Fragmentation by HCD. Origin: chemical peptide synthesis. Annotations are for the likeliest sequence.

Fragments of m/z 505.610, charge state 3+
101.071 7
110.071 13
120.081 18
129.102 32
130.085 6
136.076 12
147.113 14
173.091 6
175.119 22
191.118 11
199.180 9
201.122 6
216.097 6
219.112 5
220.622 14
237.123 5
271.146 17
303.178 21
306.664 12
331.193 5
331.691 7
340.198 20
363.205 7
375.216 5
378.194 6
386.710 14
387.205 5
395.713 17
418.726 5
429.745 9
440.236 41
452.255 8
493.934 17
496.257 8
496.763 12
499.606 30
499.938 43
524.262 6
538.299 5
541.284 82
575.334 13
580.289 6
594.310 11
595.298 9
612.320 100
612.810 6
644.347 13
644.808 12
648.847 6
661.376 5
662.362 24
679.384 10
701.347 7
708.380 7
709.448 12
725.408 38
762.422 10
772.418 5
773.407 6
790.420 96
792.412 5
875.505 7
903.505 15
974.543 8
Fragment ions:
175.12 → y1 +R
303.18 → y2 +Q
440.24 → y3 +H
220.62 → y3^2
541.28 → y4 +T
271.15 → y4^2
612.32 → y5 +A
306.66 → y5^2
725.41 → y6 +L
363.21 → y6^2
219.11 → b2 +AF
375.22 → b3 +R
575.33 → b5 +IS
662.36 → b6 +S
790.42 → b7 +Q
395.71 → b7^2
903.51 → b8 +L
452.26 → b8^2
974.54 → b9 +A
538.30 → b10^2 +T
524.26 → y4-17
594.31 → y5-18
595.30 → y5-17
708.38 → y6-17
418.73 → y7-17^2
644.35 → b6-18
386.71 → b7-18^2
387.21 → b7-17^2
191.12 → a2
762.42 → a7
875.51 → a8
499.61 → prec-18^3
499.94 → prec-17^3
173.09 → int AT
201.12 → int IS
216.10 → int SQ
101.07 → immonium Q
110.07 → immonium H
120.08 → immonium F
Sequences that fit:
  AFRISSQLATHQR [99%]
PTMs: none
Formula: C65H107N23O19
Monoisotopic mass: 1513.8114 Da
Share of listed intensity explained: 76%
Backbone bonds with an ion: 10 of 12
Neutral mass: 1513.808 Da
Residues whose order the peaks leave open: A1-F2, I4-S5